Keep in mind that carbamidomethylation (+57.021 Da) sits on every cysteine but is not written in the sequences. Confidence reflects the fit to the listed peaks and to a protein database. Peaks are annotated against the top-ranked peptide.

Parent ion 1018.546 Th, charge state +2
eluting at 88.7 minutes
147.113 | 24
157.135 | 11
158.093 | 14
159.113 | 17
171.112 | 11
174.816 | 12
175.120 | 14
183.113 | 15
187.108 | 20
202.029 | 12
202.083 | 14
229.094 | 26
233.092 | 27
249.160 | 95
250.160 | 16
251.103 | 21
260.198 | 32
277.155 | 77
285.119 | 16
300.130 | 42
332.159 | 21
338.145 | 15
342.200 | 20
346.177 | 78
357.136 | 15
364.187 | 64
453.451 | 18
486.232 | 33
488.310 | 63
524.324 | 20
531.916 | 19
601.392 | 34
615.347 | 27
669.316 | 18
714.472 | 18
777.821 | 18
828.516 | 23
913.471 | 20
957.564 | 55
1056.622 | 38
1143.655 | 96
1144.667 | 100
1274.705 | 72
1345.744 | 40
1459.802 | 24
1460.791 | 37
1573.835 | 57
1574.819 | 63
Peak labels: 147.113 [y(1)], 260.198 [y(2)], 488.310 [y(4)], 601.392 [y(5)], 714.472 [y(6)], 828.516 [y(7)], 957.564 [y(8)], 1056.622 [y(9)], 1143.655 [y(10)], 1274.705 [y(11)], 1345.744 [y(12)], 1459.802 [y(13)], 1573.835 [y(14)], 277.155 [b(2)], 364.187 [b(3)], 346.177 [b(3)-H2O], 249.160 [a(2)], 159.113 [internal SV-CO], 187.108 [internal SV], 229.094 [internal NN], 233.092 [internal YS-H2O], 251.103 [internal YS], 300.130 [internal NNA], 1144.667 [y(10) 13C]
Proposed peptides: {"IYSVNNAMSVENLIDLLK": 0.99}
Calculated mass: 2035.0660 Da
Bond coverage: 15 of 17
Measured neutral mass: 2035.077 Da
Residues whose order the peaks leave open: I1-Y2, D15-L16

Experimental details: Digestion protease: trypsin. Fragmentation technique: HCD.